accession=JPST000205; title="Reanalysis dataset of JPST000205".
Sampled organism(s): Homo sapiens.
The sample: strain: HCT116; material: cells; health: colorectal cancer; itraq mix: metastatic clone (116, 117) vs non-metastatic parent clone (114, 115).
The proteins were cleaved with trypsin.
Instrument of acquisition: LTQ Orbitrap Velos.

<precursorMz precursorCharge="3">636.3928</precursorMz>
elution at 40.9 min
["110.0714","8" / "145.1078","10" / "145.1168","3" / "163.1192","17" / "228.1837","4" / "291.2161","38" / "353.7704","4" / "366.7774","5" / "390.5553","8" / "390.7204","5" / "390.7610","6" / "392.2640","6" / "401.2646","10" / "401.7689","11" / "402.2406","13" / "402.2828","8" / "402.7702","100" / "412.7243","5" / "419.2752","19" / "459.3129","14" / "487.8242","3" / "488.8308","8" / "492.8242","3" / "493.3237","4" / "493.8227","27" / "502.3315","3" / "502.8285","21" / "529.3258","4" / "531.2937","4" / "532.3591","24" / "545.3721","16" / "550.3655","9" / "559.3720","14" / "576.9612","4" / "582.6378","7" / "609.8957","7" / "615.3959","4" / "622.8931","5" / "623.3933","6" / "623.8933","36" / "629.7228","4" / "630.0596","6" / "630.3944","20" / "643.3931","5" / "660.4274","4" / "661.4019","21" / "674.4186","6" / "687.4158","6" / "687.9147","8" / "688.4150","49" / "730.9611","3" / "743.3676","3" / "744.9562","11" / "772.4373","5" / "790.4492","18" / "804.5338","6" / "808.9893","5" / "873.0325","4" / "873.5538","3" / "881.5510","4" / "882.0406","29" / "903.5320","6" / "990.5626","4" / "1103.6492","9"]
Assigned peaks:
b3^2 402.7702
b8^2 688.4150
y1 291.2161
b7^2 623.8933
b5-H2O^2 493.8227
y3 532.3591
b5^2 502.8285
y4 661.4019
precursor-H2O^3 630.3944
y2 419.2752
y5 790.4492
b6^2 559.3720
b4^2 459.3129
b9^2 744.9562
y2-H2O 401.2646
cleaved tag 145.1078
b6-H2O^2 550.3655
y8 1103.6492
b3 804.5338
y6 903.5320
b10^2 808.9893
y4-H2O 643.3931
y5-H2O 772.4373
y7 990.5626
Proposed peptide: (itraq4)-K(itraq4)K(itraq4)DLSLEEIQK(itraq4)
Match probability: 99%
PTMs: an iTRAQ 4-plex tag on the N-terminus, an iTRAQ 4-plex tag on K1, an iTRAQ 4-plex tag on K2 and an iTRAQ 4-plex tag on K11
Monoisotopic mass: 1906.1586 Da
Precursor mass error: -1.1 ppm
Bond coverage: 8 of 10
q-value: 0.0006
Precursor neutral mass: 1906.157 Da
Order not fixed by the main ion series: K1-D3